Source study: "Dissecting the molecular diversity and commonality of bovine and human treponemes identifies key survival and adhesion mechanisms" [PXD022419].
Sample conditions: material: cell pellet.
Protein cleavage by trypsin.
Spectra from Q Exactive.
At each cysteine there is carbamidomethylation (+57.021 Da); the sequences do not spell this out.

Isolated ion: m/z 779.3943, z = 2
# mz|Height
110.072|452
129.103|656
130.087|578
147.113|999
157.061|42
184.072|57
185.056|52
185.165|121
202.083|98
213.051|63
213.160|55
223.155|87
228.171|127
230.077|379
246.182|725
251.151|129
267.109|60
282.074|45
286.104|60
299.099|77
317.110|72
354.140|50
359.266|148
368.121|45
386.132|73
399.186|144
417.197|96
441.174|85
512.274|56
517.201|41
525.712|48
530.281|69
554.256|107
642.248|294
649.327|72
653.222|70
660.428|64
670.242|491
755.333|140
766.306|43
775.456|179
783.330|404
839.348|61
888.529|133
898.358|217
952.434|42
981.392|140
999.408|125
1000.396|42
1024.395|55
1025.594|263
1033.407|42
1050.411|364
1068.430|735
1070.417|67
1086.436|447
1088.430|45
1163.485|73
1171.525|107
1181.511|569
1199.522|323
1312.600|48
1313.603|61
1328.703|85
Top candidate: NDSSEHIDTSIIVK
Confidence in the match: 0.99
Chemical formula: C65H108N18O26; Precursor error: +3.7 ppm; Bond coverage: 11 of 13; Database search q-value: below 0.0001
What each peak is: 147.11: y1 | 1068.43: b10-H2O | 246.18: y2 | 129.10: y1-H2O | 130.09: y1-NH3 | 1181.51: b11-H2O | 670.24: b6 | 110.07: imm. H | 1086.44: b10 | 783.33: b7 | 230.08: b2 | 1199.52: b11 | 642.25: a6 | 1025.59: y9 | 898.36: b8 | 775.46: y7 | 359.27: y3 | 981.39: b9-H2O | 755.33: a7 | 888.53: y8 | 251.15: int HI | 228.17: y2-H2O | 999.41: b9 | 185.17: int IV-CO | 1171.53: a11 | 202.08: a2 | 417.20: int IDTS | 223.16: int HI-CO | 1328.70: y12 | 441.17: b8-NH3^2+ | 299.10: b3-H2O | 386.13: b4-H2O | 317.11: b3 | 653.22: b6-NH3 | 660.43: y6 | 213.05: b2-NH3 | 1313.60: b12 isotope | 267.11: int EH | 213.16: int IV | 354.14: int SEH | 1312.60: b12 | 766.31: b7-NH3